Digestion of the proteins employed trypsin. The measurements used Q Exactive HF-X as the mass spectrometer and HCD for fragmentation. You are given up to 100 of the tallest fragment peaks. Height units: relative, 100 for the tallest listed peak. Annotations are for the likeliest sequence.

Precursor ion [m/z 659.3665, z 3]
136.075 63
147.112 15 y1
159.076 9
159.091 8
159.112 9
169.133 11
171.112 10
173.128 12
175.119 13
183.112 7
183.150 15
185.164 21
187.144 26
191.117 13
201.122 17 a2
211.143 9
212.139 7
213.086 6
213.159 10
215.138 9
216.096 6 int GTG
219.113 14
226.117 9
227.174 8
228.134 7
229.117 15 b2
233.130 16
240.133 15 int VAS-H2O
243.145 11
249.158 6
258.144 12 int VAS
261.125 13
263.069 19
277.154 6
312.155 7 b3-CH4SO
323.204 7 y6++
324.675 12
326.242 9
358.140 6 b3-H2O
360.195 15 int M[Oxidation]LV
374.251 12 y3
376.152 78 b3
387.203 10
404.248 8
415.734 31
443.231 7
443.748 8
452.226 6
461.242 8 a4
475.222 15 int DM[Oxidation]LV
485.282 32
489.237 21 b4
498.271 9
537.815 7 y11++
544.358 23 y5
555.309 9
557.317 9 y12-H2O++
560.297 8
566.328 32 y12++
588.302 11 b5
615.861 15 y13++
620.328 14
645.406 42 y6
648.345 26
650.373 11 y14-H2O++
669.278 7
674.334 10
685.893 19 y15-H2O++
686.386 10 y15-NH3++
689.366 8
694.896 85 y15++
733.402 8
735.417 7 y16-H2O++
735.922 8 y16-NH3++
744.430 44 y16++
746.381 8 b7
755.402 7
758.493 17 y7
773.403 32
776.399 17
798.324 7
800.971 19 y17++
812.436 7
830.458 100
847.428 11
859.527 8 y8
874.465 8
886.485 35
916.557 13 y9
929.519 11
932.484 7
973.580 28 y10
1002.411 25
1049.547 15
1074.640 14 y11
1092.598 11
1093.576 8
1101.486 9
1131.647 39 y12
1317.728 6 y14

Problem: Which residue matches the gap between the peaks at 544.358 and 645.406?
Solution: The spacing comes out at 101.048. That corresponds to threonine (T), residue mass 101.048.

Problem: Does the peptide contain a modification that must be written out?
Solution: Yes. Mods: oxidation on M3.

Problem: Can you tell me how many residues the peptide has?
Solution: Number of residues: 20.

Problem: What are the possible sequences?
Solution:
  LDM[Oxidation]LVASVGTGGTITGIARK - very high, 99%

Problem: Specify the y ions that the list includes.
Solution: y1, y3, y5, y6, y7, y8, y9, y10, y11, y12, y13, y14, y15, y16 and y17.

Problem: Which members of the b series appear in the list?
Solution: b2, b3, b4, b5 and b7.

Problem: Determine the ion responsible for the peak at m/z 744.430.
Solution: The peak at m/z 744.430 belongs to y16++, i.e. the last 16 residues (VASVGTGGTITGIARK), charge 2+.